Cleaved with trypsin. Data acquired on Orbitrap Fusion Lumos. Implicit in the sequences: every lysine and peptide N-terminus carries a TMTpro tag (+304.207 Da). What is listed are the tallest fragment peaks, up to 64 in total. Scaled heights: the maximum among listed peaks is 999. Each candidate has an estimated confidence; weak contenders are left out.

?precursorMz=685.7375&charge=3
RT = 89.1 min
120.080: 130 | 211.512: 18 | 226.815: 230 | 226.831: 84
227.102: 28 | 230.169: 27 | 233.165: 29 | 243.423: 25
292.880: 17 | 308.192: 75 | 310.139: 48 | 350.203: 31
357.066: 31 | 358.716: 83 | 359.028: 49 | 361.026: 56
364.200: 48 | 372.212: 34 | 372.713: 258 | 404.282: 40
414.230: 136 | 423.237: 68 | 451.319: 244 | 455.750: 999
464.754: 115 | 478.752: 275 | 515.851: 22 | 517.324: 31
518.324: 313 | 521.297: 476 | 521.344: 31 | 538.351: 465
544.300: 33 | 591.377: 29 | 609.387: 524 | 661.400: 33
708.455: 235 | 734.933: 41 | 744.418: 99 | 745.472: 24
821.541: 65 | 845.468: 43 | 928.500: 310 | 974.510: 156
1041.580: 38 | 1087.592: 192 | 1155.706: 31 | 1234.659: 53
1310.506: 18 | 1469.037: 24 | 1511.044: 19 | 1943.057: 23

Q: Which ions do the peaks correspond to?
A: 451.32 is y1+, 538.35 is y2+, 609.39 is y3+, 708.46 is y4+, 821.54 is y5+, 404.28 is b1+, 518.32 is b2+, 744.42 is b4+, 845.47 is b5+, 974.51 is b6+, 1087.59 is b7+, 1234.66 is b8+, 591.38 is y3-H2O+, 120.08 is imm(F)

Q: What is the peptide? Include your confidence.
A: VNPETT[Formyl]LFLVASK
Reliability: 90%